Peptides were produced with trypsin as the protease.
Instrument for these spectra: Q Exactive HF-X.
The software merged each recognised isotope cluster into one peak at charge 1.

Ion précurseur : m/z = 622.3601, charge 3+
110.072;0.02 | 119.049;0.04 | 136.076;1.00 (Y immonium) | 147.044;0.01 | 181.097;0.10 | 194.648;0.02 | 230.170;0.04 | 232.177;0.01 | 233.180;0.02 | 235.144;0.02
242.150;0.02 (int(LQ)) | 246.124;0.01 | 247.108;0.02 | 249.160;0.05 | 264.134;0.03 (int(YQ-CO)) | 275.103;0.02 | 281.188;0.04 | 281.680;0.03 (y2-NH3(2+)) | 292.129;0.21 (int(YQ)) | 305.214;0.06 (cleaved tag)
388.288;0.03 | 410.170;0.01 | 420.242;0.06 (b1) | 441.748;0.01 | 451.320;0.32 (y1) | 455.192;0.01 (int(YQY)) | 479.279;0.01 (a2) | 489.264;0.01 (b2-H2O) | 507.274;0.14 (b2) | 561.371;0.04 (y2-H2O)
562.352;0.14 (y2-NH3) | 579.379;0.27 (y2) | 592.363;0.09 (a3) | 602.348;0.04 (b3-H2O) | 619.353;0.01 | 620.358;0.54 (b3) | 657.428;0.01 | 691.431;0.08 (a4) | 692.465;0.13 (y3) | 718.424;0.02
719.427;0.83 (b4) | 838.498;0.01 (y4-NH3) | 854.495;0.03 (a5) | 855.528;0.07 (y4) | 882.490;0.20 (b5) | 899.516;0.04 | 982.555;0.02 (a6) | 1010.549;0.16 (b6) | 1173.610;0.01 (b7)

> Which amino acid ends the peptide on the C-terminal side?
That is lysine (K).

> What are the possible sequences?
[+304.2071]-DSLVYQYLQK[+304.2071]
ID confidence: 99%
Also possible: none close

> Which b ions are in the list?
b1, b2, b3, b4, b5, b6 and b7.

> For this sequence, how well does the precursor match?
m/z calculated: 622.3603. Resulting error: -0.4 ppm.